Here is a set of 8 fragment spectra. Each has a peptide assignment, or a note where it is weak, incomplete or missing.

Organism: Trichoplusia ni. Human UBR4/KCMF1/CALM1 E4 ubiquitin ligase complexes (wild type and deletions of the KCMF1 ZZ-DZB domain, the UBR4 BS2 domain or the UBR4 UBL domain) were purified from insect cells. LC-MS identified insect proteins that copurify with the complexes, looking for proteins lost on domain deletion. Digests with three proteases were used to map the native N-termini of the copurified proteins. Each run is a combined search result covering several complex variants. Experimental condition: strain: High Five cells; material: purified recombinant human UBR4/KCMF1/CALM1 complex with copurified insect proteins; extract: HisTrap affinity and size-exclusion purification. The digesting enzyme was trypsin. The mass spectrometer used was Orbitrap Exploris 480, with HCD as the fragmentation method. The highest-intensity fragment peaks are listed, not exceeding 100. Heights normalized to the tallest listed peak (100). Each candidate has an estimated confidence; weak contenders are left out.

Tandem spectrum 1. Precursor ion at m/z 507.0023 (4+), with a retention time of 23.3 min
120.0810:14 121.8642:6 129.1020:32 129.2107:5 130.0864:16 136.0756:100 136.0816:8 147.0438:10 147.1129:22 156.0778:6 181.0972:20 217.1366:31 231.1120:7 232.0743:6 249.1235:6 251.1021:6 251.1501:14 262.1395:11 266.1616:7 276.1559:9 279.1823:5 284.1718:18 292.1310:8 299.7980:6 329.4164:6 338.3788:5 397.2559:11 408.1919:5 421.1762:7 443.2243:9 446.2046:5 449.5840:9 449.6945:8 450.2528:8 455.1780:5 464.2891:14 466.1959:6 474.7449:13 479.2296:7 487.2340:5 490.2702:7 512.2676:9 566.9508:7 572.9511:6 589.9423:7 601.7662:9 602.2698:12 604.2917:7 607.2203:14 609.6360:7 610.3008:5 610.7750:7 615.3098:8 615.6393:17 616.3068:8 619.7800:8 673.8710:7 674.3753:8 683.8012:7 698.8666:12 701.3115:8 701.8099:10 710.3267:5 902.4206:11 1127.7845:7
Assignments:
147.1129,y1
284.1718,y2
397.2559,y3
698.8666,y12 2+
292.1310,b2
421.1762,b3
479.2296,b8 2+
701.3115,b12 2+
129.1020,y1-H2O
130.0864,y1-NH3
266.1616,y2-H2O
136.0756,imm Y
701.8099,b12 2+ isotope
First choice: YQEAHARTNESNQVLHK
Match confidence: 98%
Modifications: none; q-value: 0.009

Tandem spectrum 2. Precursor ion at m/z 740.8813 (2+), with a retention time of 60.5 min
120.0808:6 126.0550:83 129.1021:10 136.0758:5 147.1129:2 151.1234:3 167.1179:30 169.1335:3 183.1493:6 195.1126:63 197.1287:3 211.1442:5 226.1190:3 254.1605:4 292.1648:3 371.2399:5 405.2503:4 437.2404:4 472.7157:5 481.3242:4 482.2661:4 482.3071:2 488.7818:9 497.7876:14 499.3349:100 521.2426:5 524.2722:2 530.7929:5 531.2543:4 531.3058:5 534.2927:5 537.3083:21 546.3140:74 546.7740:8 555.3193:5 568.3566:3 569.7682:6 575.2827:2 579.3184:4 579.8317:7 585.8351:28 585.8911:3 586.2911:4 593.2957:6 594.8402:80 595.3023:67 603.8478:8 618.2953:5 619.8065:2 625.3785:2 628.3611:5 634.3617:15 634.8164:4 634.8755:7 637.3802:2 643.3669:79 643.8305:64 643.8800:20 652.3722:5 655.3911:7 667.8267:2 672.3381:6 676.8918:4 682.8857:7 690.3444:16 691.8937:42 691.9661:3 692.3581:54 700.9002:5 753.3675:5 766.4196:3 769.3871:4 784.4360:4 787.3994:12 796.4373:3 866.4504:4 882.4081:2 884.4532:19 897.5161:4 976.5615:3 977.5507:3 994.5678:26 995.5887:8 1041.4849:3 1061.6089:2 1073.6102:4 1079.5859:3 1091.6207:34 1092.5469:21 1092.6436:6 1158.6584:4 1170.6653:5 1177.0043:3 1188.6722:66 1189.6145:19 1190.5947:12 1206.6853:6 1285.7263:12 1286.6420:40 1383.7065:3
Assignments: none
First choice: no peptide assigned

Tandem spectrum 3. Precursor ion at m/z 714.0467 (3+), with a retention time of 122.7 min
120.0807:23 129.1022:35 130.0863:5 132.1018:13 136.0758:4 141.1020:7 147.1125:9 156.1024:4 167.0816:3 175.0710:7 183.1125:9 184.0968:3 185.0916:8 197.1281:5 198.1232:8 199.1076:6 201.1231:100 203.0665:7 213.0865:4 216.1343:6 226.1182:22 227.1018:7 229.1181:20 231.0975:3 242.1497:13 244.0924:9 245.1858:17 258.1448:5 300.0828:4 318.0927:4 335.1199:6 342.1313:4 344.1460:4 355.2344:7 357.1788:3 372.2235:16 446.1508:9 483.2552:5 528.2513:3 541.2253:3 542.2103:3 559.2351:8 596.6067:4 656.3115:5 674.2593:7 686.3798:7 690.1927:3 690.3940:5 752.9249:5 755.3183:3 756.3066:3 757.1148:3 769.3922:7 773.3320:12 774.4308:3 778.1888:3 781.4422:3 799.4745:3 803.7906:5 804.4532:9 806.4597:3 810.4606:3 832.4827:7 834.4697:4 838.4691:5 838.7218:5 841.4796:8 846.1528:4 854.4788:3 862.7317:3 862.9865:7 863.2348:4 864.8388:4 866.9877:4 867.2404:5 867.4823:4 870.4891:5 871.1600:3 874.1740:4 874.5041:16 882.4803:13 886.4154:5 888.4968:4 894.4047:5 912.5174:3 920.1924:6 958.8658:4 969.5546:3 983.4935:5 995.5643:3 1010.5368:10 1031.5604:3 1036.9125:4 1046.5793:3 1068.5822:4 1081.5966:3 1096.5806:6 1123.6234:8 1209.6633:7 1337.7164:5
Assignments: none
First choice: not identified

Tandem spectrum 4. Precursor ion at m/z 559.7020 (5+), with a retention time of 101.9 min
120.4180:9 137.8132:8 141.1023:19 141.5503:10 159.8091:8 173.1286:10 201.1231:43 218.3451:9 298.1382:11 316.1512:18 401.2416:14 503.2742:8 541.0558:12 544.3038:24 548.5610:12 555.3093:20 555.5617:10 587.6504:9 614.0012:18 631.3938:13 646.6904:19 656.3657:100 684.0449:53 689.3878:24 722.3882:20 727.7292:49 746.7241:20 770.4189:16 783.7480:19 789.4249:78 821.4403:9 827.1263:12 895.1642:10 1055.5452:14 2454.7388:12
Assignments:
789.4249,y6
656.3657,y10 2+
770.4189,y12 2+
689.3878,y17 3+
727.7292,y18 3+
827.1263,y21 3+
201.1231,b2
316.1512,b3
298.1382,b3-H2O
173.1286,a2
First choice: LSDIGQDVGTRLLDLYFVRERNSK
Match confidence: 90%
Modifications: none; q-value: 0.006; Protein match: Trafficking protein particle complex subunit 5 (LOC113500059, A0A7E5W7P5); Organism: Trichoplusia ni

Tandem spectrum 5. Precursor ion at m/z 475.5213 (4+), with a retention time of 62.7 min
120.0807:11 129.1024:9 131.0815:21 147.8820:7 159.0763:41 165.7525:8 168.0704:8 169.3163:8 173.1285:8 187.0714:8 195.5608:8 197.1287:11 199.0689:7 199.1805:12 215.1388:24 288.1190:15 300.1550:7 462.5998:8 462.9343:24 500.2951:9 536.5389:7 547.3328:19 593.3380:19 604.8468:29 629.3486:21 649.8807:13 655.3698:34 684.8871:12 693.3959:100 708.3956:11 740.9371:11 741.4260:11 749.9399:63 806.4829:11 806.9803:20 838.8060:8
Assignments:
593.3380,y10 2+
649.8807,y11 2+
693.3959,y12 2+
462.5998,y12 3+
749.9399,y13 2+
500.2951,y13 3+
806.4829,y14 2+
159.0763,b2
288.1190,b3
129.1024,y1-H2O
684.8871,y12-NH3 2+
740.9371,y13-H2O 2+
741.4260,y13-NH3 2+
131.0815,a2
187.0714,GE internal
300.1550,GEI internal
806.9803,y14 2+ isotope
First choice: TGEIISIEEARRQGIVK
Match confidence: 90%
Modifications: none; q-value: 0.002; Protein match: Uncharacterized protein LOC113494126 isoform X1 (LOC113494126, A0A7E5VIJ3); Organism: Trichoplusia ni

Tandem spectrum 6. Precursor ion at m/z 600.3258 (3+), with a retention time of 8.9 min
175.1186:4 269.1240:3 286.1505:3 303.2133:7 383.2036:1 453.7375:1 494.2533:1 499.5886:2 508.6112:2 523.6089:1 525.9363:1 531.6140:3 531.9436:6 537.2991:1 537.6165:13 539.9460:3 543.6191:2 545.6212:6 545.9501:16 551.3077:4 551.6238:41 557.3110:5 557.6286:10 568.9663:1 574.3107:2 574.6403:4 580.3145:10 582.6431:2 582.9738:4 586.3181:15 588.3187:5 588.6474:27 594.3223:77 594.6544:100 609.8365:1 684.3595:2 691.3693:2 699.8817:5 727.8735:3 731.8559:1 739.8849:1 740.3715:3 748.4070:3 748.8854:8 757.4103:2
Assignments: none
First choice: unidentified

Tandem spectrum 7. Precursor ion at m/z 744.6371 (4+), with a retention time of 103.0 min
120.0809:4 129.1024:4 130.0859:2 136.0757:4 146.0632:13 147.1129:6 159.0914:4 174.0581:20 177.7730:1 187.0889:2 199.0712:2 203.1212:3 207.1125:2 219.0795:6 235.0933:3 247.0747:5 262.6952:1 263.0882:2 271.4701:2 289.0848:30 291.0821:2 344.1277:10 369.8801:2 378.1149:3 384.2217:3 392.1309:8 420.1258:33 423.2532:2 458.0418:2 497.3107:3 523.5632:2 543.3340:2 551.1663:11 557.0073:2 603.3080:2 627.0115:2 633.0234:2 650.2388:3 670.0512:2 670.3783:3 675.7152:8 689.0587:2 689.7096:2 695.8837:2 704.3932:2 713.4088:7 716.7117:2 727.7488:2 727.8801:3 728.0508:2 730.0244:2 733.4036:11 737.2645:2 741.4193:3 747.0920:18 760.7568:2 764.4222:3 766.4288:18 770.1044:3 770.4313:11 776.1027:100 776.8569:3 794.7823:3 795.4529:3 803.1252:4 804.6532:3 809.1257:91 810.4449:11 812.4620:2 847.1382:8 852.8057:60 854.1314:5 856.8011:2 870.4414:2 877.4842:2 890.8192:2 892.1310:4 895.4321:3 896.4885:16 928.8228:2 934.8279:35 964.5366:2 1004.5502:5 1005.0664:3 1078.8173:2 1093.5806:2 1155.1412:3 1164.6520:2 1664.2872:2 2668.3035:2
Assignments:
147.1129,y1
633.0234,y16 3+
675.7152,y17 3+
713.4088,y18 3+
747.0920,y19 3+
776.1027,y20 3+
809.1257,y21 3+
852.8057,y22 3+
896.4885,y23 3+
934.8279,y24 3+
174.0581,b1
289.0848,b2
420.1258,b3
551.1663,b4
650.2388,b5
737.2645,b6
129.1024,y1-H2O
130.0859,y1-NH3
812.4620,y14-NH3 2+
1004.5502,y17-NH3 2+
1155.1412,y20-NH3 2+
146.0632,a1
392.1309,a3
219.0795,DM-CO internal
235.0933,MM-CO internal
247.0747,DM internal
263.0882,MM internal
378.1149,DMM internal
First choice: [+42.0106]-MDMMVSTLQQQRAVTEQLRREAAIK
Match confidence: 90%
Modifications: acetylation on the N-terminus; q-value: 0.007; Protein match: Guanine nucleotide-binding protein subunit gamma-1 (LOC113497981, A0A7E5VZ81); Organism: Trichoplusia ni

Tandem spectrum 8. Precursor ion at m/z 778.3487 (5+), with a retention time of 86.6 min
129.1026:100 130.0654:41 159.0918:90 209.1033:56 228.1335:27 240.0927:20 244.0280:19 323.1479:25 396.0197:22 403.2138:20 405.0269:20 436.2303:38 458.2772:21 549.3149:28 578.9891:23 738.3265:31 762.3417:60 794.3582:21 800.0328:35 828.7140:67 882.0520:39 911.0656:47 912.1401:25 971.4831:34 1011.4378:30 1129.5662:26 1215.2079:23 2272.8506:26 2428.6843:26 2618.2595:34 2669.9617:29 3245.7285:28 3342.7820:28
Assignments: none
First choice: unassigned